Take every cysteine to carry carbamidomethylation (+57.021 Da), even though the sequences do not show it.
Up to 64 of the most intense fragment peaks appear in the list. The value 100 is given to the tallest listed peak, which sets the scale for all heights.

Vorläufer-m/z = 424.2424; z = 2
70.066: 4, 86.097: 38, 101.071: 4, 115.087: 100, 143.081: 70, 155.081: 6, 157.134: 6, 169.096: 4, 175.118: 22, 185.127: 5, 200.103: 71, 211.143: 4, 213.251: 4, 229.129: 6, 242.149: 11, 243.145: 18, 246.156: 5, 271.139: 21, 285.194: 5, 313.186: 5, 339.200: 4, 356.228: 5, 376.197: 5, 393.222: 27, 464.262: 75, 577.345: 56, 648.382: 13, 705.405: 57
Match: AAGALAFAR
Est. probability: 99%
PTMs: none; Theoretical neutral mass: 846.4712 Da; Bonds covered: 7 of 8; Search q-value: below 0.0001; Measured neutral mass: 846.470 Da; Residues the ladder does not order: none
Interpreted peaks:
y1: 175.118
y2: 246.156
y3: 393.222
y4: 464.262
y5: 577.345
y6: 648.382
y7: 705.405
b2: 143.081
b3: 200.103
b4: 271.139
y2-NH3: 229.129
y3-NH3: 376.197
a2: 115.087
a4: 243.145
internal-AL-CO: 157.134
internal-AL: 185.127
internal-GAL: 242.149
internal-AGAL: 313.186
immonium L/I: 86.097

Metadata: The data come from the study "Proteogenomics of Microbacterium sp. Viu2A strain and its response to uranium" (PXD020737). Derived from Microbacterium sp. Proteins separated briefly by SDS-PAGE, excised as polyacrylamide bands, trypsin-digested; peptides analysed by nanoLC-MS/MS on a Q Exactive HF with a 180-min gradient. Digestion enzyme: trypsin. Instrument of acquisition: Q Exactive HF.